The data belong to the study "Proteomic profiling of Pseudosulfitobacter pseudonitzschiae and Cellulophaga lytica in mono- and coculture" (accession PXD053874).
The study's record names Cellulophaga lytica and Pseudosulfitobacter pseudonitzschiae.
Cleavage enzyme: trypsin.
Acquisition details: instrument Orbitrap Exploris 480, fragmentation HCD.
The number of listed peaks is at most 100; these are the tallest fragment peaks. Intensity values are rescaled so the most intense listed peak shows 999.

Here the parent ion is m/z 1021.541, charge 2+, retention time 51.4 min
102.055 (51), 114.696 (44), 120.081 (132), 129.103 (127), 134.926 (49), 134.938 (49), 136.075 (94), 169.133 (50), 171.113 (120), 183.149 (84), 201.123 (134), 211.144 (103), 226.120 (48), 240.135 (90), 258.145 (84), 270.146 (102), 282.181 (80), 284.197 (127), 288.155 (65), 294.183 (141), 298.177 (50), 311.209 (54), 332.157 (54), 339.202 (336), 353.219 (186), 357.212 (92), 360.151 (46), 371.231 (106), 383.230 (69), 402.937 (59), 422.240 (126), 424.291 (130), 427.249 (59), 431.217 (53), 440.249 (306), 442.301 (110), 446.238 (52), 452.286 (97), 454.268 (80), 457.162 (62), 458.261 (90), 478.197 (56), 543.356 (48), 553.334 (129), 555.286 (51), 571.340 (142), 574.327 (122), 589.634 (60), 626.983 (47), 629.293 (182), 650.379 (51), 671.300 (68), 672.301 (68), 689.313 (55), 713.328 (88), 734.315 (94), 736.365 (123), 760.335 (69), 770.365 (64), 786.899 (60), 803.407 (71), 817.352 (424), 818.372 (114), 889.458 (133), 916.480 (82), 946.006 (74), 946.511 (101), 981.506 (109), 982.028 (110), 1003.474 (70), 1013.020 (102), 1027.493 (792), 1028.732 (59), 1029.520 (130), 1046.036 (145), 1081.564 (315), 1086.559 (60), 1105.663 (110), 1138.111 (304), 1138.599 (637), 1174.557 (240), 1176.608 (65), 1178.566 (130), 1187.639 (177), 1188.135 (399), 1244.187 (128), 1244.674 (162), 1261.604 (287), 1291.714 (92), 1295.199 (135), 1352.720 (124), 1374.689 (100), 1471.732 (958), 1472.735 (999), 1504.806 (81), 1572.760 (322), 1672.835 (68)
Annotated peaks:
ion	m/z
immonium F	120.081
y1-H2O+	129.103
immonium Y	136.075
b2+	171.113
internal-GLS-H2O	240.135
internal-GLS	258.145
internal-SVT-H2O	270.146
b3+	284.197
internal-SVT	288.155
y2+	294.183
internal-VTP	298.177
b4-H2O+	353.219
internal-GLSV	357.212
b4+	371.231
b5-H2O+	452.286
b6-H2O+	553.334
b6+	571.340
y5+	629.293
b7-H2O+	650.379
y13++	736.365
y6+	760.335
y14++	786.899
y7+	817.352
p-NH3++	1013.020
y9+	1027.493
y10+	1174.557
y11+	1261.604
y12+	1374.689
y13+	1471.732
y13+ M+1	1472.735
y14+	1572.760
Candidate sequences:
* LGLSVTPLSFPIGMGYDFK (99%)
Modifications: none
Elemental formula: C97H148N20O26S
Bond coverage: 13 of 18
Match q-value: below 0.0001
Protein: Peptide chain release factor 3 (prfC, F0RA27)
Protein's organism: Cellulophaga lytica
Further peaks fit a co-eluting peptide: SGNTDTLVLAEALGDATEKFLLNDKSPSR (3+), giving b4+ 360.151, y4+ 446.238, b7+ 689.313, y7+ 803.407, y8+ 916.480